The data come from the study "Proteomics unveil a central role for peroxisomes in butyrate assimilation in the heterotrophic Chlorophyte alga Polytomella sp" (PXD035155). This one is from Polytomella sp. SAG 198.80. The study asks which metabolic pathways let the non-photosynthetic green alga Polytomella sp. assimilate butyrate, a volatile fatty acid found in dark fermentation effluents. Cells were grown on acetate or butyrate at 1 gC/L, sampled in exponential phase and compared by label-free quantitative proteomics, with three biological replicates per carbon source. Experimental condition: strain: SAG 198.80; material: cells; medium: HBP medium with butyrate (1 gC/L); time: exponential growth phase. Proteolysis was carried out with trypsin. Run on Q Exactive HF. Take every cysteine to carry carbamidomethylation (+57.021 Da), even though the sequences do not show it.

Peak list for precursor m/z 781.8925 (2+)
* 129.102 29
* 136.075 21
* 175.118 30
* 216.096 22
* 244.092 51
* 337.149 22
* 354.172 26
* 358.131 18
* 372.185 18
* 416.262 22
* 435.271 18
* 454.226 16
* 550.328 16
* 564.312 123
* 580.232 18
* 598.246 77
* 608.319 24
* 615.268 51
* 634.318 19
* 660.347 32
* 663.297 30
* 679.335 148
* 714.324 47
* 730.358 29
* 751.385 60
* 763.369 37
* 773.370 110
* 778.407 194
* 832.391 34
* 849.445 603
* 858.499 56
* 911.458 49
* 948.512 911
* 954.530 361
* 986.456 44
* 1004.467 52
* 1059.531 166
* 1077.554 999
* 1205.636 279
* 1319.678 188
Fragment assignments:
mz,ion
175.12,y1
435.27,y3
564.31,y4
679.34,y5
778.41,y6
849.45,y7
948.51,y8
1077.55,y9
1205.64,y10
1319.68,y11
660.35,y11²⁺
244.09,b2
358.13,b3
615.27,b5
1059.53,y9-H2O
598.25,b5-NH3
216.10,a2
773.37,prec-NH3²⁺
372.19,int. ENK
Shortlist: {"NENKEVAVDELFR": "almost certain, 99%"}
Modifications: none; Monoisotopic mass: 1561.7736 Da; Bonds covered: 10 of 12; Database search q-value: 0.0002; Observed mass: 1561.770 Da